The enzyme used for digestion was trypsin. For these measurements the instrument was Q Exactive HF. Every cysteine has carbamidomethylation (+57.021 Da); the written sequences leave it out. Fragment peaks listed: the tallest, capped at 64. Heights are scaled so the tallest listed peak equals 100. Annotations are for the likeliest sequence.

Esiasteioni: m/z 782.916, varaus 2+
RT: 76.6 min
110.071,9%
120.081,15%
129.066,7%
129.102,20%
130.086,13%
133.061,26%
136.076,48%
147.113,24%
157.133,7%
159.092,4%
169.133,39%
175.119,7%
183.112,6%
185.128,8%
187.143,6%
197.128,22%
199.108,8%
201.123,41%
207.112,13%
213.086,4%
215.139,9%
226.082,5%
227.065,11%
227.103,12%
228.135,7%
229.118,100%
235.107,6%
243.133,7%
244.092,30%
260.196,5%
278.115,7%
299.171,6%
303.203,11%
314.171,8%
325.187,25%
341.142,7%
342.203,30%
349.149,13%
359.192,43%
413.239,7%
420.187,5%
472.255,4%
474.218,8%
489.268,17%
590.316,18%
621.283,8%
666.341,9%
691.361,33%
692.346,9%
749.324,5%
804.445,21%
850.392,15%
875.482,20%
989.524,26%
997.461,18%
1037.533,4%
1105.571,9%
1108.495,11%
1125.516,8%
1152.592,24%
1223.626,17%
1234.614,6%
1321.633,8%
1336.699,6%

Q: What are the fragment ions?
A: y1-H2O = 129.102, y1-NH3 = 130.086, Imm-Y = 136.076, y1 = 147.113, int LA-CO = 157.133, int LA = 185.128, int LT-CO = 187.143, int LT-H2O = 197.128, a2 = 201.123, int AY-CO = 207.112, int LT = 215.139, int GEG-H2O = 226.082, b2 = 229.118, int AY = 235.107, int EL = 243.133, int GEG = 244.092, int YN = 278.115, int NAL = 299.171, y3 = 303.203, int ELA = 314.171, b3 = 342.203, int AYN = 349.149, b4 = 413.239, int AYNA = 420.187, y5 = 489.268, y6 = 590.316, y7 = 691.361, y8 = 804.445, y9 = 875.482, y10 = 989.524, y11 = 1152.592, y12 = 1223.626, y13 = 1336.699

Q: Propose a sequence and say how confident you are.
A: VELAYNALTTGEGVK
Probability correct: 0.99

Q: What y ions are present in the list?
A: y1, y3, y5, y6, y7, y8, y9, y10, y11, y12 and y13.